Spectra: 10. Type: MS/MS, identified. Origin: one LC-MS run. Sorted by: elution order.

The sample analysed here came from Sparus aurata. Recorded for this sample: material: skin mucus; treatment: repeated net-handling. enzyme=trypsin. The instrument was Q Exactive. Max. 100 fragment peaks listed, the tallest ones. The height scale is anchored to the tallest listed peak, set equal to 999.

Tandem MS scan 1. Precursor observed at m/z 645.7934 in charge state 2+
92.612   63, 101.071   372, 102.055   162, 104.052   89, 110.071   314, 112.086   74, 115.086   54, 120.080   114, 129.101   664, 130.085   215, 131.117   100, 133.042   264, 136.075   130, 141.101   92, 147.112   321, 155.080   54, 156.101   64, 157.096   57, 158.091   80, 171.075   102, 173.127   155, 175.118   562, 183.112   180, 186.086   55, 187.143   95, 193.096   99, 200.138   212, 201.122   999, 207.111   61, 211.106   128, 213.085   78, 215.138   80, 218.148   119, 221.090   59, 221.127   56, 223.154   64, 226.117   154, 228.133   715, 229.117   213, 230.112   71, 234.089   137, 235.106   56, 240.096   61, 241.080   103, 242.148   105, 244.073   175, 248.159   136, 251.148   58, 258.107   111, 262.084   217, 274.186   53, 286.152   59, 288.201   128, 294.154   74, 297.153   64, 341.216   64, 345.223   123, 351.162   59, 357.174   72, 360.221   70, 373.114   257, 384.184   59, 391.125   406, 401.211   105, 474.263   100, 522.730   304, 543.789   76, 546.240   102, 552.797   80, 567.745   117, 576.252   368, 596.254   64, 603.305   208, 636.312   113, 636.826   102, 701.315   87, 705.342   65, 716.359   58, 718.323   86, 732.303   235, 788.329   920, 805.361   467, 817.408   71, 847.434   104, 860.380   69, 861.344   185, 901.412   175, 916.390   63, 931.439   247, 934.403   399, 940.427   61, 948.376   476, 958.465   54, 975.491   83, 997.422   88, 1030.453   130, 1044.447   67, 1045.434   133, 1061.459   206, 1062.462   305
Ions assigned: 175.118 y1 +R | 274.186 y2 +V | 345.223 y3 +A | 474.263 y4 +E | 603.305 y5 +E | 805.361 y7 +SD | 934.403 y8 +E | 1062.462 y9 +Q | 229.117 b2 +DI | 357.174 b3 +Q | 158.091 y1-NH3 | 788.329 y7-NH3 | 916.390 y8-H2O | 1044.447 y9-H2O | 1045.434 y9-NH3 | 522.730 y9-H2O²⁺ | 211.106 b2-H2O | 201.122 a2 | 101.071 imm Q | 102.055 imm E | 112.086 imm R-NH3
Top candidate: DIQESDEEAVR (prob. 99%)

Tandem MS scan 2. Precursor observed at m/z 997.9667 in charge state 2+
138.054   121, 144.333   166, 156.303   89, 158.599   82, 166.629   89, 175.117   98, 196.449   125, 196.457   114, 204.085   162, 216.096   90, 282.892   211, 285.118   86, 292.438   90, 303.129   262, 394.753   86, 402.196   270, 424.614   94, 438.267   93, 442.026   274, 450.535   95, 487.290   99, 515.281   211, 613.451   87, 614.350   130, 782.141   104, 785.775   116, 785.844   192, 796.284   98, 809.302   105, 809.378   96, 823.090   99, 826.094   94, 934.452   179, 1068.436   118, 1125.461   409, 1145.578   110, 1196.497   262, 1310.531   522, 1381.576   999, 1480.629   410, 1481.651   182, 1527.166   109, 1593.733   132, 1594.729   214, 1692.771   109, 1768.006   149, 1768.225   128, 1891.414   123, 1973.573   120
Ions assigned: 175.117 y1 +R | 1068.436 y10 | 1125.461 y11 +G | 1196.497 y12 +A | 1310.531 y13 +N | 1381.576 y14 +A | 1480.629 y15 +V | 1593.733 y16 +L | 1692.771 y17 +V | 303.129 b3 +SSQ | 402.196 b4 +V | 515.281 b5 +L | 614.350 b6 +V | 285.118 b3-H2O | 216.096 internal SQ | 1594.729 y16+i
Top candidate: SSQVLVANAGSSESESSEAR (prob. 90%)

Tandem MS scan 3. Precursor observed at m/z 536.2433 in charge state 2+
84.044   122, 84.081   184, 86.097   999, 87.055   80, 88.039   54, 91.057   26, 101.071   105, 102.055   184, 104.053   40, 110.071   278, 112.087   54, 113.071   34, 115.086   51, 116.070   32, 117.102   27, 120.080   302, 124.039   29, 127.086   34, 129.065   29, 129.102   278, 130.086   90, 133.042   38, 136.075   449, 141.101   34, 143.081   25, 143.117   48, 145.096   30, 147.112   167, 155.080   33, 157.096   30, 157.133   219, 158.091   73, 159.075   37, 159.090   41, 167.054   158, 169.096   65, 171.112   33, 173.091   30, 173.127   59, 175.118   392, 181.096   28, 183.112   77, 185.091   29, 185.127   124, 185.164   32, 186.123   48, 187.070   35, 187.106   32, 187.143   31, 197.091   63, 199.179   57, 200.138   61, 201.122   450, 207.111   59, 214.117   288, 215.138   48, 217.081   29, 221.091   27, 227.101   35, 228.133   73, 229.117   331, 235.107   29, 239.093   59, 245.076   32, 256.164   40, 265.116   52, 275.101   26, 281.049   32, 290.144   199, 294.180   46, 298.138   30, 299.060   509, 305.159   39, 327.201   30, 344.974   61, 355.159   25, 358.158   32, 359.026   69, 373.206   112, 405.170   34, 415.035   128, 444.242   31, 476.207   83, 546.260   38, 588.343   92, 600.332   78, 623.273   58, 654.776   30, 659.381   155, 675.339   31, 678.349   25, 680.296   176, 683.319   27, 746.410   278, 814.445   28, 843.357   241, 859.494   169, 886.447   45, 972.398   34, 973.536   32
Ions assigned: 175.118 y1 +R | 290.144 y2 +D | 405.170 y3 +D | 476.207 y4 +A | 623.273 y5 +F | 680.296 y6 +G | 843.357 y7 +Y | 972.398 y8 +E | 229.117 b2 +VE | 158.091 y1-NH3 | 201.122 a2 | 84.044 imm E-H2O | 88.039 imm D | 102.055 imm E | 112.087 imm R-NH3 | 120.080 imm F | 136.075 imm Y
Top candidate: VEYGFADDR (prob. 99%)
Likely interfering peptide: VNLSAAQTLR [z=2] - 214.117 b2 | 327.201 b3 | 588.343 y5 | 659.381 y6 | 746.410 y7 | 859.494 y8 | 973.536 y9

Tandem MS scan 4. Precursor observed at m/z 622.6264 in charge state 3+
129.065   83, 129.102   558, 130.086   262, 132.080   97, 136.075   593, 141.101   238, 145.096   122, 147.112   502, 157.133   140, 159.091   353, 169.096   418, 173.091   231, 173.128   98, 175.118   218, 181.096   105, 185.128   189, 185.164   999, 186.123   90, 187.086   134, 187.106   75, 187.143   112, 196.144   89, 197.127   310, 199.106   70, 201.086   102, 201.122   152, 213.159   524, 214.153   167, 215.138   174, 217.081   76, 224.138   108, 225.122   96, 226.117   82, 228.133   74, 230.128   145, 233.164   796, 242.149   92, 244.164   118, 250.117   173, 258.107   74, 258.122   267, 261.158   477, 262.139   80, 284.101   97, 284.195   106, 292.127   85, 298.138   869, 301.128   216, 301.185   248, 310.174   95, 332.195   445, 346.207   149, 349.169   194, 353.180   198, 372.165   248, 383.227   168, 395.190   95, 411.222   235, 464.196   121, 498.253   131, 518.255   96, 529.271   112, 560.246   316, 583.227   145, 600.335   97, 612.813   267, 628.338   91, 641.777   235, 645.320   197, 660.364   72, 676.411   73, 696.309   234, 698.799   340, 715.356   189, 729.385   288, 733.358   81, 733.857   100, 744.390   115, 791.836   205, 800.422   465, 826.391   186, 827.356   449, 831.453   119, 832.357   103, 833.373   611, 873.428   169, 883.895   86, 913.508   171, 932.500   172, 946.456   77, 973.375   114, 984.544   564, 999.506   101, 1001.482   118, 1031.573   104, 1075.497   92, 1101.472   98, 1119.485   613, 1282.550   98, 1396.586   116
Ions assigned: 147.112 y1 +K | 262.139 y2 +D | 349.169 y3 +S | 464.196 y4 +D | 1119.485 y10 | 560.246 y10²⁺ | 1282.550 y11 +Y | 641.777 y11²⁺ | 1396.586 y12 +N | 698.799 y12²⁺ | 791.836 y13²⁺ +W | 827.356 y14²⁺ +A | 883.895 y15²⁺ +L | 213.159 b2 +VL | 284.195 b3 +A | 129.102 y1-H2O | 130.086 y1-NH3 | 1101.472 y10-H2O | 185.164 a2 | 372.165 internal AWN | 136.075 imm Y | 159.091 imm W
Top candidate: VLAWNYPTGREDDSDK (prob. 99%)

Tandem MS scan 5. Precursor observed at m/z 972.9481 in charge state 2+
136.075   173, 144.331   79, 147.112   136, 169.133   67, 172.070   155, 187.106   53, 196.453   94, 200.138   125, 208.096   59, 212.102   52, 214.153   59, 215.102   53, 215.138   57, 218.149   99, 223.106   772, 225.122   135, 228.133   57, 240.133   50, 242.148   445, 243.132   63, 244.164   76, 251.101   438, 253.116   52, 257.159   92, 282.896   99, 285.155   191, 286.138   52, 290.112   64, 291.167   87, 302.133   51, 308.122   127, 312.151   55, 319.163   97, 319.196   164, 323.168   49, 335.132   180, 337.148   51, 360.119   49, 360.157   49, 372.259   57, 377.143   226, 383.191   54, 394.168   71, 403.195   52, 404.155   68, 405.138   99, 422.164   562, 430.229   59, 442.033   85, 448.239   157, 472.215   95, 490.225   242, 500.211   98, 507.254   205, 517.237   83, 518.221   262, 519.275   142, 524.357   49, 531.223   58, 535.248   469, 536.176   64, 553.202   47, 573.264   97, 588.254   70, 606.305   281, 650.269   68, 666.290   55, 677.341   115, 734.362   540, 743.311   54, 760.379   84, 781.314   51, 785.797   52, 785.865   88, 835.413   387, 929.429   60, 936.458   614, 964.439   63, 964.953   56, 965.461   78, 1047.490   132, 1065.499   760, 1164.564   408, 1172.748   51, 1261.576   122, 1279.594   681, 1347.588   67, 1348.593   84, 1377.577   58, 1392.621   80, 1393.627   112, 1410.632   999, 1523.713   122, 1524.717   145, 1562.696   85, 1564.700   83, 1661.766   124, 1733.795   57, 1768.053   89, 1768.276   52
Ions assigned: 147.112 y1 +K | 218.149 y2 +A | 319.196 y3 +T | 448.239 y4 +E | 519.275 y5 +A | 606.305 y6 +S | 677.341 y7 +A | 734.362 y8 +G | 835.413 y9 +T | 936.458 y10 +T | 1065.499 y11 +E | 1164.564 y12 +V | 1279.594 y13 +D | 1410.632 y14 +M | 1523.713 y15 +I | 929.429 y18²⁺ +YGN | 251.101 b2 +SY | 308.122 b3 +G | 422.164 b4 +N | 535.248 b5 +I | 666.290 b6 +M | 781.314 b7 +D | 200.138 y2-H2O | 430.229 y4-H2O | 1047.490 y11-H2O | 1261.576 y13-H2O | 1392.621 y14-H2O | 290.112 b3-H2O | 404.155 b4-H2O | 405.138 b4-NH3 | 517.237 b5-H2O | 518.221 b5-NH3 | 223.106 a2 | 394.168 a4 | 507.254 a5 | 172.070 internal GN | 187.106 internal DV-CO | 215.102 internal DV | 228.133 internal NI | 285.155 internal GNI | 302.133 internal AET | 335.132 internal YGN | 360.157 internal IMD | 136.075 imm Y | 1393.627 y14-H2O+i | 1524.717 y15+i
Top candidate: SYGNIMDVETTGASAETAK (prob. 99%)

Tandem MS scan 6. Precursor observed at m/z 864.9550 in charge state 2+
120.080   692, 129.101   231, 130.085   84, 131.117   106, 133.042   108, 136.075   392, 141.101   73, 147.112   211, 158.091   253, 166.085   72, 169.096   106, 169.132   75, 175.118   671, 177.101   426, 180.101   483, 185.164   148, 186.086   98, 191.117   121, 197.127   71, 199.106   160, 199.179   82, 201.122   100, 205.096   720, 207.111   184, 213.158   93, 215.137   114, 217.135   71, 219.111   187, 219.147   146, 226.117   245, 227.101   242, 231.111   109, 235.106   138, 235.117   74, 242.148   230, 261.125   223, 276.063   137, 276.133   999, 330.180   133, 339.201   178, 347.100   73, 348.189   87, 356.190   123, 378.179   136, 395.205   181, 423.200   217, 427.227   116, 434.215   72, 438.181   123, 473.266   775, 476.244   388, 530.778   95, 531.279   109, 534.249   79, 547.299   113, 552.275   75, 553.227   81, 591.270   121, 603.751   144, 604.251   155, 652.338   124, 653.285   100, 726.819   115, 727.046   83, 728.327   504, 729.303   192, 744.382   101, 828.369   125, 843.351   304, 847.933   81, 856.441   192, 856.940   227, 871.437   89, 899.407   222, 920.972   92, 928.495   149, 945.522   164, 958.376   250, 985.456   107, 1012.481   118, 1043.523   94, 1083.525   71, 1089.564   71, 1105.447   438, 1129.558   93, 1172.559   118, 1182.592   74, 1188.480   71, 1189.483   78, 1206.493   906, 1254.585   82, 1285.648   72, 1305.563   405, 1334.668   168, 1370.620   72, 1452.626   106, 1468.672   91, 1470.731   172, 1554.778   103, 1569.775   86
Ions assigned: 175.118 y1 +R | 434.215 y3 +QM | 547.299 y4 +I | 945.522 y7 +LRE | 473.266 y7²⁺ | 530.778 y8²⁺ +D | 744.382 y12²⁺ | 242.148 b2 +LQ | 356.190 b3 +N | 427.227 b4 +A | 1182.592 b10 | 1554.778 b13 +IQM | 158.091 y1-NH3 | 928.495 y7-NH3 | 1043.523 y8-NH3 | 1172.559 y9-NH3 | 1285.648 y10-NH3 | 1470.731 y12-NH3 | 856.441 p-NH3²⁺ | 531.279 y8²⁺+i | 856.940 p-NH3²⁺+i
Top candidate: LQNALEDLREIQMR (prob. 99%)
Likely interfering peptide: GFAFVTFDDHDSVDR [z=2] - 205.096 b2 | 276.133 b3 | 423.200 b4 | 476.244 y4 | 591.270 y5 | 728.327 y6 | 843.351 y7 | 958.376 y8 | 1105.447 y9 | 1206.493 y10 | 1305.563 y11 | 1452.626 y12

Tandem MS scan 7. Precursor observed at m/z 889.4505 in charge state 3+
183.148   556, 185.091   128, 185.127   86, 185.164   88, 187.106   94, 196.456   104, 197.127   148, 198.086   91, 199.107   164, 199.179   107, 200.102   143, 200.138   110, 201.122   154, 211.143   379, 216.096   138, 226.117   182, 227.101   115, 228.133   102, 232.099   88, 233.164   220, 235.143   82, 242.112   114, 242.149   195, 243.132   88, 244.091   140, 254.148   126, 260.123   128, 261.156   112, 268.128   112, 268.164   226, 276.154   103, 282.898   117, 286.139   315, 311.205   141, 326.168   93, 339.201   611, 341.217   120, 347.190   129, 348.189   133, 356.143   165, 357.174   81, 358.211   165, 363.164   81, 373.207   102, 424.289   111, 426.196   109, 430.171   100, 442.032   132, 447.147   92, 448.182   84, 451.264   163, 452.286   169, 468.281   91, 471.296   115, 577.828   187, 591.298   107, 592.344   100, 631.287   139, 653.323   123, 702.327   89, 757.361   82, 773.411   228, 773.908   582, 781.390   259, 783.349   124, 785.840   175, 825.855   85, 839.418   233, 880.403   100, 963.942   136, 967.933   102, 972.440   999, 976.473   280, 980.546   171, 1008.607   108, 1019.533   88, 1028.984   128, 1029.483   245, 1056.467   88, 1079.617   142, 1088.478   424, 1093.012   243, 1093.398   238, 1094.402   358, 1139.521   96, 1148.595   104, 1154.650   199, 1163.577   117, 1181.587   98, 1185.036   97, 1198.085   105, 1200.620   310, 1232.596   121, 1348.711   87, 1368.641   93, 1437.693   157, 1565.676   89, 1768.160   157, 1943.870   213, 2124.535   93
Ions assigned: 451.264 y3 +YLR | 653.323 y5 +SD | 839.418 y7 +SV | 976.473 y8 +H | 1232.596 y10 +QQ | 880.403 y14²⁺ | 1943.870 y16 +PS | 972.440 y16²⁺ | 1028.984 y17²⁺ +I | 1093.012 y19²⁺ +GA | 1198.085 y21²⁺ +PI | 963.942 y16-NH3²⁺ | 254.148 b3-H2O | 592.344 b7-H2O | 1029.483 y17²⁺+i
Top candidate: ASLPIGAIPSSYNYQQHSVSDYLR (prob. 90%)

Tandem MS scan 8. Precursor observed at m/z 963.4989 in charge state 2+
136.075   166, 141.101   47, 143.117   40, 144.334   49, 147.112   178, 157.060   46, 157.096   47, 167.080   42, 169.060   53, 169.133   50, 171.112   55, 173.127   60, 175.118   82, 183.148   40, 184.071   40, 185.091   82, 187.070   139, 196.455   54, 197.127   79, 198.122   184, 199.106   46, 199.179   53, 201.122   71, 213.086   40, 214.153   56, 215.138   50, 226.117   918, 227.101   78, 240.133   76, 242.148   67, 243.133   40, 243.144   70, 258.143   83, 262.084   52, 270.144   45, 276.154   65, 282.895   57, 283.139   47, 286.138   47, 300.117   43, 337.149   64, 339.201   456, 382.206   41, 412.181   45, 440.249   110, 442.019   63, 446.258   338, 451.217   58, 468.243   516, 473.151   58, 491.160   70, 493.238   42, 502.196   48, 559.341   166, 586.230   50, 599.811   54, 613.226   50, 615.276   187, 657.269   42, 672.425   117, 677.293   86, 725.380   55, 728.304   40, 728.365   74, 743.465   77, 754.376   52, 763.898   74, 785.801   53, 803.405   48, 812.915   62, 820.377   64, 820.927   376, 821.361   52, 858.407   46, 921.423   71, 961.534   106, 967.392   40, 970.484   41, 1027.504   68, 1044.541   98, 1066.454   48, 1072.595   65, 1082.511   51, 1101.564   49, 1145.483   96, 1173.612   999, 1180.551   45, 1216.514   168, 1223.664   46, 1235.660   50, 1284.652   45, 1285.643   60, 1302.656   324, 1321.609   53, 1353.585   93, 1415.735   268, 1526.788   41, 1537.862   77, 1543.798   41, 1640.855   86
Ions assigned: 147.112 y1 +K | 276.154 y2 +E | 446.258 y4 +GL | 559.341 y5 +I | 672.425 y6 +L | 743.465 y7 +A | 961.534 y9 +SM | 1173.612 y11 +PD | 1302.656 y12 +E | 1415.735 y13 +L | 1543.798 y14 +Q | 1640.855 y15 +P | 820.927 y15²⁺ | 187.070 b2 +EG | 286.138 b3 +V | 1284.652 y12-H2O | 169.060 b2-H2O | 493.238 b5-H2O | 258.143 a3 | 300.117 internal PDS | 339.201 internal PQL | 382.206 internal GVPQ | 468.243 internal PQLE | 502.196 internal PDSMA | 615.276 internal PDSMAL
Top candidate: EGVPQLEPDSMALIGLEK (prob. 99%)
Likely interfering peptide: LSRPFNITDGPLLLHASTGMYSSQER [z=3] - 175.118 y1 | 201.122 b2 | 1044.541 b9 | 1101.564 b10 | 1145.483 y10 | 1216.514 y11 | 1353.585 y12 | 1537.862 b14

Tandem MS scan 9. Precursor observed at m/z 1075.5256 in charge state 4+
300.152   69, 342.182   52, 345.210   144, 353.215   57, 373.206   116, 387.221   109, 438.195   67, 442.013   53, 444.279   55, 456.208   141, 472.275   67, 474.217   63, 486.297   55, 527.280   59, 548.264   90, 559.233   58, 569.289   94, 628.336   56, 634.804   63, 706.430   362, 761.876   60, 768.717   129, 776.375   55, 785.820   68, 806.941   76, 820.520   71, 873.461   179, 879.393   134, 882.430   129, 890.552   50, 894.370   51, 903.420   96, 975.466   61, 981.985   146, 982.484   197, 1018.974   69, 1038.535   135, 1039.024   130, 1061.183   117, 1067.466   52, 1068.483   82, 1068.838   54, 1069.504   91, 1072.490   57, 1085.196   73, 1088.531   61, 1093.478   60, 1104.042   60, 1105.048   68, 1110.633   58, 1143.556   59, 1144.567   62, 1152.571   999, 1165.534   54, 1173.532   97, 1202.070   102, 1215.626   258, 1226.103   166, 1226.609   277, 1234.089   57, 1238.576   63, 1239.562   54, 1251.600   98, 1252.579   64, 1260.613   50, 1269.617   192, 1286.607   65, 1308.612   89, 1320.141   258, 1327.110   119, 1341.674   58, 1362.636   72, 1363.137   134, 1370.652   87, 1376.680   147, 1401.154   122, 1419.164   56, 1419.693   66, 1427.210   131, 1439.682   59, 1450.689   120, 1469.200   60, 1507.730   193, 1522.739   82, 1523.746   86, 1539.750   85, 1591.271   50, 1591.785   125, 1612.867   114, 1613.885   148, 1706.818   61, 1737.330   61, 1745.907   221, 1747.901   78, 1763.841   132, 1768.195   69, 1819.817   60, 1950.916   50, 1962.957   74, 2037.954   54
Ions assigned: 472.275 y4 | 1215.626 y10 | 1745.907 y15 | 873.461 y15²⁺ | 1962.957 y17 +GC[+57.0215] | 981.985 y17²⁺ | 1038.535 y18²⁺ +L | 1104.042 y19²⁺ +M | 1152.571 y20²⁺ +P | 768.717 y20³⁺ | 1226.103 y21²⁺ +F | 1269.617 y22²⁺ +S | 1320.141 y23²⁺ +T | 1376.680 y24²⁺ +I | 1427.210 y25²⁺ +T | 474.217 b5 | 1072.490 b10 | 1173.532 b11 +T | 1286.607 b12 +L | 1143.556 y20-H2O²⁺ | 1260.613 y22-H2O²⁺ | 456.208 b5-H2O | 569.289 b6-H2O | 342.182 internal PML | 387.221 internal SSVL | 559.233 internal PMLGC[+57.0215] | 982.484 y17²⁺+i | 1226.609 y21²⁺+i
Top candidate: EASSVLNQNETLC[+57.0215]TITSFPMLGC[+57.0215]PGFTKPEYRPTPVEK (prob. 90%)

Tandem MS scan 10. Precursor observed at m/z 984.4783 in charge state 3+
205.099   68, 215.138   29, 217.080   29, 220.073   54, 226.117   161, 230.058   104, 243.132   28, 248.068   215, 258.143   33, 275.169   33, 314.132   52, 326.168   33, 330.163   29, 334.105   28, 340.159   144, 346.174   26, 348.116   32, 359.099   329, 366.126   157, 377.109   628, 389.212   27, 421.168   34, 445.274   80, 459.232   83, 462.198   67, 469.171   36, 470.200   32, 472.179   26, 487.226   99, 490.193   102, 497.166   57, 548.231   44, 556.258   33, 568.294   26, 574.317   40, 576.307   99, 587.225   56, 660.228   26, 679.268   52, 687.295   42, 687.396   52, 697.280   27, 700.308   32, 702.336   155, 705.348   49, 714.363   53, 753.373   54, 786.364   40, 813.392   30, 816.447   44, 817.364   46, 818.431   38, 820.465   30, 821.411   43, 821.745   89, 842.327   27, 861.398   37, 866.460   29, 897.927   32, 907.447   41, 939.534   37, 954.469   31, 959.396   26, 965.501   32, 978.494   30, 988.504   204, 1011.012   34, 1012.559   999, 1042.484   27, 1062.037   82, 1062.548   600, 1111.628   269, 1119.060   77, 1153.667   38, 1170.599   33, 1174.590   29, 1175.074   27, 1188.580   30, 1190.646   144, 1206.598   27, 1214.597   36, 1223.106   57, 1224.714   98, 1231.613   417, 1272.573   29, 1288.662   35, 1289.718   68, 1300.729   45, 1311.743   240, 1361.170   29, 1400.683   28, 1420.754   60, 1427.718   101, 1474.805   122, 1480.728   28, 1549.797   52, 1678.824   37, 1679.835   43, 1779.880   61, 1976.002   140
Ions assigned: 576.307 y6 | 705.348 y7 +E | 818.431 y8 +L | 965.501 y9 +F | 1062.548 y10 +P | 1190.646 y11 +K | 1289.718 y12 +V | 1420.754 y13 +M | 1549.797 y14 +E | 1678.824 y15 +E | 1779.880 y16 +T | 1976.002 y18 +PV | 988.504 y18²⁺ | 1062.037 y19²⁺ +F | 1119.060 y20²⁺ +N | 1231.613 y22²⁺ +PQ | 248.068 b2 +C[+57.0215]S | 377.109 b3 +E | 490.193 b4 +L | 1223.106 y22-NH3²⁺ | 230.058 b2-H2O | 359.099 b3-H2O | 472.179 b4-H2O | 220.073 a2 | 462.198 a4 | 215.138 internal EL-CO | 217.080 internal SE | 226.117 internal PQ | 243.132 internal EL | 330.163 internal SEL | 340.159 internal PQN | 487.226 internal PQNF | 556.258 internal PVTEE | 687.295 internal PVTEEM | 1679.835 y15+i
Top candidate: C[+57.0215]SELPQNFPVTEEMVKPFLEGGSSLR (prob. 99%)